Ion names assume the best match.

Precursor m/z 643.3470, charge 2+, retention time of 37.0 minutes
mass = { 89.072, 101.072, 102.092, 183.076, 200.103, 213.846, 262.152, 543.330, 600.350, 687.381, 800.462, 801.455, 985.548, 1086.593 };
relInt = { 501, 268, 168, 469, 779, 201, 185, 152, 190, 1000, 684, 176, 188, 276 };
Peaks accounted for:
- y2+ +SR, 262.152
- y5+ +PAI, 543.330
- y6+ +G, 600.350
- y7+ +S, 687.381
- y8+ +I, 800.462
- y10+ +GQ, 985.548
- y11+ +T, 1086.593
- b2+ +AQ, 200.103
- b2-NH3+, 183.076
- Q immonium, 101.072
Proposed sequence: AQTGQISGPAISR - very strong, 99%
Error: +0.6 ppm
Share of listed intensity explained: 80%
Cleavages seen: 7 of 12
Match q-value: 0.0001
Residues the ladder does not order: A1-Q2, G4-Q5, P9-I11, S12-R13

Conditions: Sample organism: Microbacterium sp. LEw-1055. Proteins were proteolysed with trypsin. Mass spectrometer used: Q Exactive HF.